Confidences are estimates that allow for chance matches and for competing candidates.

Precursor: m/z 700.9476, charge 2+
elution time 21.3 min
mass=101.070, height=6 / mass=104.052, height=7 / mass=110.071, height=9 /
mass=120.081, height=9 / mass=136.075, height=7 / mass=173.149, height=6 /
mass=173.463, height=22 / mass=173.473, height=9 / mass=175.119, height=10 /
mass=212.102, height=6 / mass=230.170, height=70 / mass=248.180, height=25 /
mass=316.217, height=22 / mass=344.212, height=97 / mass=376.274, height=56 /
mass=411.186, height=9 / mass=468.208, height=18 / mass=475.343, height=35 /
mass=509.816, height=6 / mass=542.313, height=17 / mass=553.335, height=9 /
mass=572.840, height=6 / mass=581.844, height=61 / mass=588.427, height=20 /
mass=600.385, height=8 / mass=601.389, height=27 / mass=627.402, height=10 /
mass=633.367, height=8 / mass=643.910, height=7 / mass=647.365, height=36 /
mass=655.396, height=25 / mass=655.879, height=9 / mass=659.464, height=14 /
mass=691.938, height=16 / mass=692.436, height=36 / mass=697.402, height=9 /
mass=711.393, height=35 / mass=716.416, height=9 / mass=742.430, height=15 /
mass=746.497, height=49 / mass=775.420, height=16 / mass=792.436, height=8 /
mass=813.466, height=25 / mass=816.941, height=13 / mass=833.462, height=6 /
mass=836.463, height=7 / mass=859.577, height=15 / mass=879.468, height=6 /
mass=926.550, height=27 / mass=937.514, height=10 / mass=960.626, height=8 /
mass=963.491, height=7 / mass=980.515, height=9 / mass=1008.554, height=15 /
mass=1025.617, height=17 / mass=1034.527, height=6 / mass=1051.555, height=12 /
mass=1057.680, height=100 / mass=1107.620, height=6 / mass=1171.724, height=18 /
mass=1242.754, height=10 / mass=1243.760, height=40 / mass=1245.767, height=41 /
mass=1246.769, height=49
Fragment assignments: {"y1 +K[+229.1629]": 376.27, "y2 +V": 475.34, "y3 +I": 588.43, "y4 +A": 659.46, "y5 +S": 746.50, "y6 +I": 859.58, "y7 +T": 960.63, "y8 +P": 1057.68, "b1 +[+229.1629]-N": 344.21, "b3 +PT": 542.31, "b4 +I": 655.40, "b5 +S": 742.43, "b6 +A": 813.47, "b7 +I": 926.55, "b8 +V": 1025.62, "a1": 316.22, "a4": 627.40, "parent-H2O^2": 691.94, "parent-NH3^2": 692.44, "tag ion": 230.17}
Top hit: [+229.1629]-NPTISAIVK[+229.1629] - confident, 99%
Modifications: a TMT 6/10/11-plex tag on the N-terminus and a TMT 6/10/11-plex tag on K9; Formula: C58[13C]8H115N13[15N]2O17; Calculated mass: 1399.8804 Da; Error: +0.1 ppm; Bonds covered: 8 of 8; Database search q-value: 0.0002; Taxon: Chaetomium thermophilum; Precursor neutral mass: 1399.881 Da; Stretches of unproven order: none

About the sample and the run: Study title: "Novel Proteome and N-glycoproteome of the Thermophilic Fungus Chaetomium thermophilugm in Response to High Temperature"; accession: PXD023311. The sample derives from Thermochaetoides thermophila. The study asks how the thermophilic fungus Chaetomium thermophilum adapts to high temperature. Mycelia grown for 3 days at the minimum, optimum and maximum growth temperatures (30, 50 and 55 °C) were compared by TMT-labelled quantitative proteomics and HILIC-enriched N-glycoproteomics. The sample: strain: CGMCC 3.17990; material: mycelium; medium: CCM medium; time: 3 days growth; temperature: 30, 50 and 55 °C mixed in one TMT set; fraction: 3. Peptides were produced with trypsin as the protease. Mass spectrometer: Q Exactive Plus. Fragmentation method: HCD.